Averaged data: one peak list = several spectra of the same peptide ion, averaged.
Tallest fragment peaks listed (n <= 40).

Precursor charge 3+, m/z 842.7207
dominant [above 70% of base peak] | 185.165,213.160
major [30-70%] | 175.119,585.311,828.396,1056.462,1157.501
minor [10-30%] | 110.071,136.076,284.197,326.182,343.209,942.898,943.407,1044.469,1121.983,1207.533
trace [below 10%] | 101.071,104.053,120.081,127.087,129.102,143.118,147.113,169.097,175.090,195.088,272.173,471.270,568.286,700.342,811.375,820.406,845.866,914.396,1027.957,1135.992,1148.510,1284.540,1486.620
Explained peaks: y1 +R at 175.119 | y3 +PA at 343.209 | y4 +Q at 471.270 | y5 +N at 585.311 | y6 +D at 700.342 | y7 +Q at 828.396 | y14^2 at 845.866 | y15^2 +H at 914.396 | y16^2 +G at 942.898 | y18^2 +GI at 1027.957 | y19^2 +G at 1056.462 | y20^2 +M at 1121.983 | y21^2 +A at 1157.501 | b2 +LV at 213.160 | b3 +A at 284.197 | y3-NH3 at 326.182 | y5-NH3 at 568.286 | y7-NH3 at 811.375 | a2 at 185.165 | internal-PA at 169.097 | internal-GH at 195.088 | immonium Q at 101.071 | immonium M at 104.053 | immonium H at 110.071 | immonium Y at 136.076 | y16^2+i at 943.407
Candidates: {"LVAMGGIGHTSC[Carbamidomethyl]LYTDQDNQPAR with a sodium ion in place of a proton (+21.982 Da); the site is not settled": "confident"}
Source protein: Bifunctional aldehyde-alcohol dehydrogenase AdhE (adhE, P0A9Q7)
Location: 359-381
Taxon: Escherichia coli

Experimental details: The sample derives from Escherichia coli. MS/MS fragmentation: HCD.